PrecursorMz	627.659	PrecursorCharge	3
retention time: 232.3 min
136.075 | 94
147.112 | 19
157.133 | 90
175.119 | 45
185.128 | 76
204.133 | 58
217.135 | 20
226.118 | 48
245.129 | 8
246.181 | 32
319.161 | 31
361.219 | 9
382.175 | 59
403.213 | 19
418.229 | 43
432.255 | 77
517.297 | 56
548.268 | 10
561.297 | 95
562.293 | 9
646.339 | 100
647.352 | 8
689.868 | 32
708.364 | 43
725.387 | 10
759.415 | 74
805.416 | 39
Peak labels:
y1+: 147.11
y2+: 204.13
y3+: 319.16
y4+: 418.23
y5+: 517.30
y6+: 646.34
y7+: 759.42
b5+: 562.29
imm Y: 136.08
Rank 1: LGIDYVFANELEVVDGK
P(correct): 99%
PTMs: none
Chemical formula: C86H133N19O28
Theoretical neutral mass: 1879.9567 Da
From protein: Phosphoserine phosphatase (serB, Q88DB8)
Residues: 309-325
Protein's organism: Pseudomonas putida
Measured neutral mass: 1879.955 Da
Residues whose order the peaks leave open: L1-Y5, V6-E10
Further peaks fit a co-eluting peptide: AIAPQAEIILLHAYEAPFEASVR, charge 4, m/z 628.09; its peaks: y1+ 175.12, b2+ 185.13, y3+ 361.22, y4+ 432.26, y5+ 561.30, y6+ 708.36, y7+ 805.42

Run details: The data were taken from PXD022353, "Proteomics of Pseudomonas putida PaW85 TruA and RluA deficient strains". The sample comes from Pseudomonas putida KT2440. Conditions of this sample: strain: PaW85 (KT2440 isogenic); material: whole cells; genotype: wild type; medium: M9 glucose + casamino acids; time: mid-log phase. Proteolysis: trypsin. Spectra from LTQ Orbitrap XL.